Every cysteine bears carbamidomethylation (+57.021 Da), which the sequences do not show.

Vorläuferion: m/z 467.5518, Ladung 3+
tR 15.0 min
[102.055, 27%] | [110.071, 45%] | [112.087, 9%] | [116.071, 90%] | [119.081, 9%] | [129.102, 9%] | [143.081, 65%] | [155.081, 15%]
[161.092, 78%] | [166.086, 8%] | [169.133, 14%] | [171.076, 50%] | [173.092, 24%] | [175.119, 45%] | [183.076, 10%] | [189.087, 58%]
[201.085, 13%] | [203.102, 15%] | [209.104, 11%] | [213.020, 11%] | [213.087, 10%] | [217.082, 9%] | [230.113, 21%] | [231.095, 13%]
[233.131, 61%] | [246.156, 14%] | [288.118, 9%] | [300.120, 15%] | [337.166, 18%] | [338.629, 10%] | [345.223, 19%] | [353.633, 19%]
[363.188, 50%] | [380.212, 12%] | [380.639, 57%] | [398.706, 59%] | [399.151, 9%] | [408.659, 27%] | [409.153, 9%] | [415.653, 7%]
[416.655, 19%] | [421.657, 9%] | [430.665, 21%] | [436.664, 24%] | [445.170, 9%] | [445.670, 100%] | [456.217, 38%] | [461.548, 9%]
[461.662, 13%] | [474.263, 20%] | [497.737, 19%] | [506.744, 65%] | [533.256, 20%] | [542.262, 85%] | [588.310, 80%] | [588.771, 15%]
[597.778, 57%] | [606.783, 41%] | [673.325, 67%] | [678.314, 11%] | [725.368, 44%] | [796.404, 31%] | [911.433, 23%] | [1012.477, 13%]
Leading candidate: STEATDAHNEVAR
ID confidence: almost certain, 99%
Molecular formula: C55H89N19O24; Calculated mass: 1399.6328 Da; Mass error: +0.6 ppm; Bonds covered: 11 of 12; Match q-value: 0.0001; Measured neutral mass: 1399.634 Da; Order not fixed by the main ion series: S1-T2
Explained peaks: 542.262 y10++; 588.310 y5; 161.092 a2; 506.744 y9++; 398.706 y7++; 189.087 b2; 597.778 y11-H2O++; 171.076 b2-H2O; 363.188 y6++; 175.119 y1; 110.071 H immonium; 725.368 y6; 606.783 y11++; 456.217 y8++; 796.404 y7; 102.055 E immonium; 173.092 internal AT; 911.433 y8; 533.256 y10-H2O++; 474.263 y4; 497.737 y9-H2O++; 345.223 y3; 155.081 internal AT-H2O; 203.102 internal TE-CO; 300.120 b3-H2O; 246.156 y2; 201.085 internal EA; 231.095 internal TE; 1012.477 y9; 209.104 internal AH; 213.087 internal TE-H2O; 183.076 internal EA-H2O; 461.548 p-H2O+++; 288.118 internal ATD; 217.082 internal TD; 112.087 R-NH3 immonium

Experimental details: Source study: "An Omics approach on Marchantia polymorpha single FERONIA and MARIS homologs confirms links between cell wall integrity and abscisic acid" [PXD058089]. Species: Marchantia polymorpha. Recorded for this sample: run type: fraction series; material: thallus with rhizoids; pooled conditions: Tak-1, Tak-2, Mpfer-1, Mpmri-1; extract: strong cation exchange fractionation; fraction: SCX fraction 5. Enzymatic digestion was performed using trypsin. Instrument used: Q Exactive Plus. Fragmentation used: HCD.